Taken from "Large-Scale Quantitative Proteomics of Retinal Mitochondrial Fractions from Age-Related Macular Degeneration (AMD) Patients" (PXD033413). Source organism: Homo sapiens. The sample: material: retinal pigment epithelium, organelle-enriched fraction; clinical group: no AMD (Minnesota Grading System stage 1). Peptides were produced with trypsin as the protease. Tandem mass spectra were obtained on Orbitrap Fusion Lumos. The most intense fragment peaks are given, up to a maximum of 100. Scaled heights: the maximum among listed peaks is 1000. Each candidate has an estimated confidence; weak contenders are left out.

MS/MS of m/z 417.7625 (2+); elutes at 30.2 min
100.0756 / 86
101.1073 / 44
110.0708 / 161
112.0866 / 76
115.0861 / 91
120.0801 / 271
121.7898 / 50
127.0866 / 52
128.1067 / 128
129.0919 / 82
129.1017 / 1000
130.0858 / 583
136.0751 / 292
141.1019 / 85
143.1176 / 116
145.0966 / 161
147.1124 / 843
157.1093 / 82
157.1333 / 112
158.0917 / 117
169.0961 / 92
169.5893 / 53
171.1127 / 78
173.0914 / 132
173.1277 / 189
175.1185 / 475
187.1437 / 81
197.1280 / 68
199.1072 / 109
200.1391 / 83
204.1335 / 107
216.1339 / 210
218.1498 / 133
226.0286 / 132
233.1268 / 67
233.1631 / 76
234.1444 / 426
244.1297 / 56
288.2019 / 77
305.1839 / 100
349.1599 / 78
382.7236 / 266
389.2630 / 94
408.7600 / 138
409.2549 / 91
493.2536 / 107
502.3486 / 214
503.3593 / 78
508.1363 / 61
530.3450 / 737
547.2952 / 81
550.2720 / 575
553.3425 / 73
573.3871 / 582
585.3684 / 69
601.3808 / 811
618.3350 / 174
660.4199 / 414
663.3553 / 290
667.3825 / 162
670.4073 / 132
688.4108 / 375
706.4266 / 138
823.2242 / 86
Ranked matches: {"RFILASK": 0.55, "none of these": 0.45}
Neutral mass: 833.510 Da
Marked peaks: 101.1073: K immonium, 112.0866: R-NH3 immonium, 120.0801: F immonium, 129.1017: y(1)-H2O, 130.0858: y(1)-NH3, 147.1124: y(1), 216.1339: y(2)-H2O, 234.1444: y(2), 305.1839: y(3), 389.2630: a(3), 408.7600: precursor-H2O(2+), 502.3486: a(4), 530.3450: b(4), 573.3871: a(5), 601.3808: b(5), 660.4199: a(6), 670.4073: b(6)-H2O, 688.4108: b(6)